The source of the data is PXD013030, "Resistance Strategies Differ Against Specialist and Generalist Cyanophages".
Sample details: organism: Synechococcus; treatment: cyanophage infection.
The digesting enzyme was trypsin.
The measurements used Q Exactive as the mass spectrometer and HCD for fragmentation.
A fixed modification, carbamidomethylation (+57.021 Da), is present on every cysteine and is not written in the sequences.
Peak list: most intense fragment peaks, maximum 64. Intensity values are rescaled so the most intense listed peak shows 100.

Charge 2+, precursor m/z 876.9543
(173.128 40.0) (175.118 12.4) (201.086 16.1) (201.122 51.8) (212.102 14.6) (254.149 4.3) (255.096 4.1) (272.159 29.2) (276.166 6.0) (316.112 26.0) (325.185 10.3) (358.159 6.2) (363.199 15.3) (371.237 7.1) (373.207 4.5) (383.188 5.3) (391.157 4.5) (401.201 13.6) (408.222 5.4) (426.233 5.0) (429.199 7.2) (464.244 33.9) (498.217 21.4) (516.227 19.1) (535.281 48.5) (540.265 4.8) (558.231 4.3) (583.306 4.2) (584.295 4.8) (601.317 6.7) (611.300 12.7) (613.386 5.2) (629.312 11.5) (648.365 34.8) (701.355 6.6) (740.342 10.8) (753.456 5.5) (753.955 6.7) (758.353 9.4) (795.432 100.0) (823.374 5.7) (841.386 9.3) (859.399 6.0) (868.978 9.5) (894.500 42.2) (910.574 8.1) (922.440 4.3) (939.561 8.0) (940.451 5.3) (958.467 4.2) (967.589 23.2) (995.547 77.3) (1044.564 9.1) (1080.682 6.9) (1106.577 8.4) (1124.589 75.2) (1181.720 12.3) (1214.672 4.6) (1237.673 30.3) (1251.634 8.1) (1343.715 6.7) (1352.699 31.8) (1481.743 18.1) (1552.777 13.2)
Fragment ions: 175.118: y1, 276.166: y2, 363.199: y3, 464.244: y4, 535.281: y5, 648.365: y6, 795.432: y7, 894.500: y8, 995.547: y9, 1124.589: y10, 1237.673: y11, 1352.699: y12, 1481.743: y13, 1552.777: y14, 201.122: b2, 272.159: b3, 401.201: b4, 516.227: b5, 629.312: b6, 758.353: b7, 859.399: b8, 958.467: b9, 1106.577: y10-H2O, 254.149: b3-H2O, 383.188: b4-H2O, 498.217: b5-H2O, 611.300: b6-H2O, 740.342: b7-H2O, 841.386: b8-H2O, 940.451: b9-H2O, 173.128: a2, 373.207: a4, 601.317: a6, 201.086: internal AE, 316.112: internal AED, 358.159: internal EDL, 429.199: internal LAED
Ranked matches:
- SLAEDLETVFLATSTR (secure, 99%)
Molecular formula: C76H125N19O28
Matched intensity: 81%
Cleavages seen: 14 of 15
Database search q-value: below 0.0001
Precursor neutral mass: 1751.894 Da
Stretches of unproven order: S1-L2